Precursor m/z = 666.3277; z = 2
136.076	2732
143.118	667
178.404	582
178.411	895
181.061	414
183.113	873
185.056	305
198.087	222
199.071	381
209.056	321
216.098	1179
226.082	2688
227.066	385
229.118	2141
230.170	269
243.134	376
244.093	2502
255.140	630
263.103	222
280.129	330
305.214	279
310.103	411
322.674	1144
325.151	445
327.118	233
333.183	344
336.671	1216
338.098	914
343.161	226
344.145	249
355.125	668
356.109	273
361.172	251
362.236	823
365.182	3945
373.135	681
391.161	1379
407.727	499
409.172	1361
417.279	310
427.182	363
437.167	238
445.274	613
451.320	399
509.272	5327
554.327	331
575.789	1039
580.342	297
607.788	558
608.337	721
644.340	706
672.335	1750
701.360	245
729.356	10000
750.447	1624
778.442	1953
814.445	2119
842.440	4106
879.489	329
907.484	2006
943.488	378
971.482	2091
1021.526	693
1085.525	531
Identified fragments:
* 361.172 = y_3 +NEV
* 362.236 = b_1 +(+304.21)-G
* 509.272 = b_2 +M(+15.99)
* 672.335 = b_3 +Y
* 729.356 = b_4 +G
* 842.440 = b_5 +I
* 971.482 = b_6 +E
* 1085.525 = b_7 +N
* 229.118 = y_2-H2O
* 343.161 = y_3-H2O
* 344.145 = y_3-NH3
* 445.274 = b_2-CH4SO
* 608.337 = b_3-CH4SO
* 778.442 = b_5-CH4SO
* 907.484 = b_6-CH4SO
* 1021.526 = b_7-CH4SO
* 644.340 = a_3
* 701.360 = a_4
* 814.445 = a_5
* 943.488 = a_6
* 216.098 = internal-EN-CO
* 226.082 = internal-EN-H2O
* 243.134 = internal-IE
* 244.093 = internal-EN
* 355.125 = internal-ENE-H2O
* 373.135 = internal-ENE
* 136.076 = Imm-Y
* 305.214 = tag ion
What it could be:
1. (+304.21)-GM(+15.99)YGIENEV (confidence 0.99)
Modifications: a TMTpro tag on the N-terminus and oxidation on M2 | Theoretical neutral mass: 1330.6400 Da | Error: +0.7 ppm | Bonds covered: 7 of 8 | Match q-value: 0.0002 | Protein: L-lactate dehydrogenase B chain (LDHB, P07195) | Protein's organism: Homo sapiens | Observed mass: 1330.641 Da | Order not fixed by the main ion series: E8-V9

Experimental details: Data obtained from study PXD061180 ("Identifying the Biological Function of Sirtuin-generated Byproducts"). Sample species: Homo sapiens. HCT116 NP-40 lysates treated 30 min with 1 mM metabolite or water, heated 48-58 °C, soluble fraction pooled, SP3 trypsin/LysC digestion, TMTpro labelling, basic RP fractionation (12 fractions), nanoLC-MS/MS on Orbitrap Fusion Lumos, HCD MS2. The digestion used trypsin. Spectra were recorded on Orbitrap Fusion Lumos using HCD fragmentation.